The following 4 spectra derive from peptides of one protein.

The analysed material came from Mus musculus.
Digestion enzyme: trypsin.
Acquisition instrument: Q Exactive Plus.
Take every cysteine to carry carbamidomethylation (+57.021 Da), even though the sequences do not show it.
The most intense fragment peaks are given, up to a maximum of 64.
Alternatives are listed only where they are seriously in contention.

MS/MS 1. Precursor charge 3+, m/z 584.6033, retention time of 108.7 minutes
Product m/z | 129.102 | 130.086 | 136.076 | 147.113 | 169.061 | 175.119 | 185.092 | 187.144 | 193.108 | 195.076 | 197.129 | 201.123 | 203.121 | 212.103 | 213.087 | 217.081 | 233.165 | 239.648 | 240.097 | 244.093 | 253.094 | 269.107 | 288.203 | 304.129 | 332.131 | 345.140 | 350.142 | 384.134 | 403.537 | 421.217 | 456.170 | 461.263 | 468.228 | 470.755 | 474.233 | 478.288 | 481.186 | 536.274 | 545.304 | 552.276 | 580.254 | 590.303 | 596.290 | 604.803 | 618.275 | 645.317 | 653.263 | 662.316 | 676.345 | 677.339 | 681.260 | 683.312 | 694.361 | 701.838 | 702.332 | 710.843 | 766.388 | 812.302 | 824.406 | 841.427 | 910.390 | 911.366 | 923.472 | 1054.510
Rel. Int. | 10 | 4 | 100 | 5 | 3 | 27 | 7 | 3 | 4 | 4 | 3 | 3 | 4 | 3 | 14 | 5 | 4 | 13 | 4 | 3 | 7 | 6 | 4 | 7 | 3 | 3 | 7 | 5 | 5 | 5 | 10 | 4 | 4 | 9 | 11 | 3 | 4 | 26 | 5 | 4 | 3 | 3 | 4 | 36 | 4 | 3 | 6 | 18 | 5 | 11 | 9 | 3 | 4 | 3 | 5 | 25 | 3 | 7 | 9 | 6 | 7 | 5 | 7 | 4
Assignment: [Gln->pyro-Glu]-QGYPDHMVFSEFRR [very high]
Fragment annotation:
imm Y: 136.076
b2: 169.061
y1: 175.119
internal PD-CO: 185.092
internal PD: 213.087
internal SE: 217.081
y3++: 239.648
internal DH: 253.094
internal HM: 269.107
a3: 304.129
b6-H2O++: 332.131
internal DHM: 384.134
y6++: 421.217
y3-NH3: 461.263
y7++: 470.755
y11+++: 474.233
y3: 478.288
internal PDHM: 481.186
y8++: 536.274
internal PDHMV: 580.254
y4-NH3: 590.303
y9-NH3++: 596.290
y9++: 604.803
a6: 653.263
y10++: 662.316
y5-NH3: 677.339
b6: 681.260
y5: 694.361
y11-H2O++: 701.838
y11-NH3++: 702.332
y11++: 710.843
b7: 812.302
y6-NH3: 824.406
y6: 841.427
b8: 911.366
y7-NH3: 923.472
y8-NH3: 1054.510

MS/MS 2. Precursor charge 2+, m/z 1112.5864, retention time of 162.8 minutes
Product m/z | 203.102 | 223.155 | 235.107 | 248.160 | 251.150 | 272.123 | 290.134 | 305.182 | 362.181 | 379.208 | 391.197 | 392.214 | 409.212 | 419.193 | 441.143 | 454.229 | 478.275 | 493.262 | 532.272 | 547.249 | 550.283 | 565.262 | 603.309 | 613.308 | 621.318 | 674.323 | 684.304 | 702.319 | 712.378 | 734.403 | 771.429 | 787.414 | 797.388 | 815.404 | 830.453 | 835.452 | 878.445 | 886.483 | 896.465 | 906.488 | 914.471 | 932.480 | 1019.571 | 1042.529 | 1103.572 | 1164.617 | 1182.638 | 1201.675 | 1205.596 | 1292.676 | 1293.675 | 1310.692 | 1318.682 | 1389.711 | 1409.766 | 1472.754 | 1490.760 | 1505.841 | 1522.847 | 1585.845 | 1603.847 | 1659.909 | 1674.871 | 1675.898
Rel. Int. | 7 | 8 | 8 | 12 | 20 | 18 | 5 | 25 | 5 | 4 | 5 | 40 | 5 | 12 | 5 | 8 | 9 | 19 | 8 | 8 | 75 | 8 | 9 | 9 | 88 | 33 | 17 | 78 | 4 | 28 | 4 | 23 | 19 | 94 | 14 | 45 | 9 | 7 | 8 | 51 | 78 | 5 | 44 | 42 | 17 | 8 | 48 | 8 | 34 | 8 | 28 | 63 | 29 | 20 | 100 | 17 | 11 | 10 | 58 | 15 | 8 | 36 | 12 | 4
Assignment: TTSFQHLVQYLATIAGTSGTK [very high]
Fragment annotation:
b2: 203.102
internal HL-CO: 223.155
internal SF: 235.107
y2: 248.160
internal HL: 251.150
b3-H2O: 272.123
b3: 290.134
y3: 305.182
internal QHL: 379.208
internal VQY: 391.197
y4: 392.214
b4-H2O: 419.193
internal QHLV: 478.275
y5: 493.262
y6-H2O: 532.272
b5-H2O: 547.249
y6: 550.283
b5: 565.262
y7: 621.318
a6: 674.323
b6-H2O: 684.304
b6: 702.319
y8: 734.403
a7: 787.414
b7-H2O: 797.388
b7: 815.404
y16++: 830.453
y9: 835.452
a8: 886.483
b8-H2O: 896.465
y10: 906.488
b8: 914.471
y11: 1019.571
b9: 1042.529
prec-H2O++: 1103.572
y12-H2O: 1164.617
y12: 1182.638
b10: 1205.596
y13-H2O: 1292.676
y13-NH3: 1293.675
y13: 1310.692
b11: 1318.682
b12: 1389.711
y14: 1409.766
b13-H2O: 1472.754
b13: 1490.760
y15: 1522.847
b14-H2O: 1585.845
b14: 1603.847
y16: 1659.909
b15: 1674.871

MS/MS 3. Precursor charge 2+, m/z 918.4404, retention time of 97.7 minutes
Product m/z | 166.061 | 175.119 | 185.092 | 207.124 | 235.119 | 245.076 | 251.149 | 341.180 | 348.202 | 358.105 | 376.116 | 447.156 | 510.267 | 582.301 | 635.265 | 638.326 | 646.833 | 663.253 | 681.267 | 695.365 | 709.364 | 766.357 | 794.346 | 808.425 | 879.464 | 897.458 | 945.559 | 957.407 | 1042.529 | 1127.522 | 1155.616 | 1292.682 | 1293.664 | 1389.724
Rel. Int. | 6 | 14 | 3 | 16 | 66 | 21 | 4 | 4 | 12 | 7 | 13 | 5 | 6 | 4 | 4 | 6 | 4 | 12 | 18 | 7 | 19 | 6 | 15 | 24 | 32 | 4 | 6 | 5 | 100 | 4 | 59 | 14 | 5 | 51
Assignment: EDMAPHIYAVAQTAYR [very high]
Fragment annotation:
y1: 175.119
internal PH-CO: 207.124
internal PH: 235.119
b2: 245.076
internal HI: 251.149
internal PHI: 348.202
b3-H2O: 358.105
b3: 376.116
b4: 447.156
y4: 510.267
internal PHIYA: 582.301
y5: 638.326
y11++: 646.833
b6-H2O: 663.253
b6: 681.267
y12++: 695.365
y6: 709.364
a7: 766.357
b7: 794.346
y7: 808.425
y8: 879.464
b8: 957.407
y9: 1042.529
b10: 1127.522
y10: 1155.616
y11: 1292.682
y12: 1389.724

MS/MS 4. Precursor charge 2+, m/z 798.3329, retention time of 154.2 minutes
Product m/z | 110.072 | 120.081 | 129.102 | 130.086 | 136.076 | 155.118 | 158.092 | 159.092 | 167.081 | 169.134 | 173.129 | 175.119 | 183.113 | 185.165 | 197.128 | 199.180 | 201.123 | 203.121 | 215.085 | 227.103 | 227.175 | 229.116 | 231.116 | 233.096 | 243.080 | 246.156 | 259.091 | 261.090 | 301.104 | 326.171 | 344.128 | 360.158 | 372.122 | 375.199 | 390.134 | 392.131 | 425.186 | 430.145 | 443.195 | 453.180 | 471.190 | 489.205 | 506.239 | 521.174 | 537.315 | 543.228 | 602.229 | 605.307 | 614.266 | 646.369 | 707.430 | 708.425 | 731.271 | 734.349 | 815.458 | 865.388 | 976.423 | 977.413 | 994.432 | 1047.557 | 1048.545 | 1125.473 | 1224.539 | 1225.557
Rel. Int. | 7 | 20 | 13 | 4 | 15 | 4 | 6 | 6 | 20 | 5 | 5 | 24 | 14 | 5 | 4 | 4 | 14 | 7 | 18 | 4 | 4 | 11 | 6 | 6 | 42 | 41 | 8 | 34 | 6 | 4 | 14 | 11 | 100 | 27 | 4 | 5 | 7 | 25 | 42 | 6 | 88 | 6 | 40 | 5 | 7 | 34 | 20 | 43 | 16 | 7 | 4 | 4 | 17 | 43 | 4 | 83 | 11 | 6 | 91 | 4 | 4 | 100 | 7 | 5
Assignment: [Gln->pyro-Glu]-QMEVMEMEVMEAR [very high]
Fragment annotation:
y1-NH3: 158.092
y1: 175.119
internal EV-CO: 201.123
internal VM-CO: 203.121
a2: 215.085
internal EV: 229.116
internal VM: 231.116
internal ME-CO: 233.096
b2: 243.080
y2: 246.156
internal ME: 261.090
a3: 344.128
internal MEV: 360.158
b3: 372.122
y3: 375.199
internal EME: 390.134
internal MEM: 392.131
a4: 443.195
b4-H2O: 453.180
b4: 471.190
y4: 506.239
internal MEME: 521.174
b5: 602.229
y5: 605.307
b6: 731.271
y6: 734.349
y7: 865.388
y8-H2O: 976.423
y8-NH3: 977.413
y8: 994.432
y9: 1125.473
y10: 1224.539

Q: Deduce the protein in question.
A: Unconventional myosin-XVIIIa (Myo18a, Q9JMH9).